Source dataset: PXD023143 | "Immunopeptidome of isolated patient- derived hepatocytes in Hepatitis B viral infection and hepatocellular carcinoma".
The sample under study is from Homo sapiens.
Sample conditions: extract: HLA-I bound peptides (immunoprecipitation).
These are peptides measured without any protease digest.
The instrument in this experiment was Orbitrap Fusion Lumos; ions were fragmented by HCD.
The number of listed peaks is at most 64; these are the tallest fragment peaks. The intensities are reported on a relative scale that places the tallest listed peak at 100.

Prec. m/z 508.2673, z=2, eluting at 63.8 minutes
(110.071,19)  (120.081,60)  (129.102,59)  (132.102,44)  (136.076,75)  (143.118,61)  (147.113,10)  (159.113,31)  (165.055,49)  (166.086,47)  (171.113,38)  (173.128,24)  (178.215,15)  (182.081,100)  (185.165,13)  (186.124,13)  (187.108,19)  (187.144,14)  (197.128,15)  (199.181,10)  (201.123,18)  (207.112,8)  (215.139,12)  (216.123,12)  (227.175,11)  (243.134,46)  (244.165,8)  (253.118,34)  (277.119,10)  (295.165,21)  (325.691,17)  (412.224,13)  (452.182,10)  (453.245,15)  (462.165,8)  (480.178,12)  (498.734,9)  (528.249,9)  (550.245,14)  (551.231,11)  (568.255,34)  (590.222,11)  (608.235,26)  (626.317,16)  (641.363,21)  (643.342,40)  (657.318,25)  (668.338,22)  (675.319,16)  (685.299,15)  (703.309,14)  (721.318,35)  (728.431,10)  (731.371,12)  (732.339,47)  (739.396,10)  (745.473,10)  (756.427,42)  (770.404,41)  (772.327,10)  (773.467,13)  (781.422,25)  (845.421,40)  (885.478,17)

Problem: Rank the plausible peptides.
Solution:
  AVLGFAM[+15.9949]YK, confident, 99%

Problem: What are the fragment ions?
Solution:
- 136.076: imm. Y
- 143.118: a2
- 120.081: imm. F
- 129.102: y1-H2O
- 732.339: y6
- 845.421: y7
- 171.113: b2
- 781.422: y7-CH4SO
- 668.338: y6-CH4SO
- 675.319: y5
- 147.113: y1
- 528.249: y4